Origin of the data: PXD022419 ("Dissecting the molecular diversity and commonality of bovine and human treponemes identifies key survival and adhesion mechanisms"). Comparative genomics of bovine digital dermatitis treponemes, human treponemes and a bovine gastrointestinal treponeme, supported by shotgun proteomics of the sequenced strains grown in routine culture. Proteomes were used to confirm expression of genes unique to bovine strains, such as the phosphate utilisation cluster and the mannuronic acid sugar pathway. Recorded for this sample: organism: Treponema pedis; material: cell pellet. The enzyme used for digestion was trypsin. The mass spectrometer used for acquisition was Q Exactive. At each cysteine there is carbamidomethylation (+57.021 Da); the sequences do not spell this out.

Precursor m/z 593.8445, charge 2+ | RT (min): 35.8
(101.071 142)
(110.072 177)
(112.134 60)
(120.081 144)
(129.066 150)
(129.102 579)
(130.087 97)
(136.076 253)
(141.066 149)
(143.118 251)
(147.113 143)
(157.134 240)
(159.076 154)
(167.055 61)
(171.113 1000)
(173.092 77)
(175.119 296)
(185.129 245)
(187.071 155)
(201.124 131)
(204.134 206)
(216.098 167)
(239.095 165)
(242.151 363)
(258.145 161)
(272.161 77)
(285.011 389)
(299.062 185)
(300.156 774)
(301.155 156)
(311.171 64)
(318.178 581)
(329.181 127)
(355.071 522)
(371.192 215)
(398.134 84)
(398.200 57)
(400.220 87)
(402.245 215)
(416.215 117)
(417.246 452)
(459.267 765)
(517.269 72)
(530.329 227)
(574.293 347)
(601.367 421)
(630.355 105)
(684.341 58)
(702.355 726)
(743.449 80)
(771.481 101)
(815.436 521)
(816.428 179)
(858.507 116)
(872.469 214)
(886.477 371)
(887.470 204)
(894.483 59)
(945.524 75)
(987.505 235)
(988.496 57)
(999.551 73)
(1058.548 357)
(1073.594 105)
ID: IGASSGIAIVNGK [very strong, 99%]
Modified residues: none
Molecular formula: C51H91N15O17
Protein match: Deoxyribose-phosphate aldolase (deoC, S5ZSM3)
Position in protein: 204-216
Observed mass: 1185.674 Da
Peak identities: y1 = 147.113, y2 = 204.134, y3 = 318.178, y4 = 417.246, y5 = 530.329, y6 = 601.367, y8 = 771.481, y9 = 858.507, y12 = 1073.594, b2 = 171.113, b3 = 242.151, b4 = 329.181, b5 = 416.215, y1-H2O = 129.102, y1-NH3 = 130.087, y3-NH3 = 301.155, y4-NH3 = 400.220, y11-NH3 = 999.551, b4-H2O = 311.171, b5-H2O = 398.200, a2 = 143.118, internal-GAS = 216.098, internal-SGI = 258.145